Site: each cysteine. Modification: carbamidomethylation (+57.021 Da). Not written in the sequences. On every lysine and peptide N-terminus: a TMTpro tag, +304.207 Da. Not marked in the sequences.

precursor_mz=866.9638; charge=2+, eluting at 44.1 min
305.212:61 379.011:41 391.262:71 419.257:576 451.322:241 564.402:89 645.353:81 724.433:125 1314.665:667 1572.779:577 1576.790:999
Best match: NPESNYCLK (almost certain, 99%)
Modifications: only the fixed ones; Monoisotopic mass: 1731.9111 Da; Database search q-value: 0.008; Neutral mass: 1731.913 Da
Fragment matches: tag ion = 305.212 | a1 = 391.262 | b1 = 419.257 | y1 = 451.322 | y2 = 564.402 | b3 = 645.353 | y3 = 724.433 | y8 = 1314.665

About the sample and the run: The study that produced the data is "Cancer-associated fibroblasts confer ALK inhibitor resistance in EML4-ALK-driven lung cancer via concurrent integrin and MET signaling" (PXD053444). The sample is from Homo sapiens. The sample: run type: fraction series; extract: whole proteome (no phospho-enrichment); tmt channels: vehicle (DMSO) or ALK inhibitor (AL1), monoculture or coculture with fibroblasts, 4 replicates each; fraction: 14. Protease: trypsin. MS/MS acquired on Q Exactive.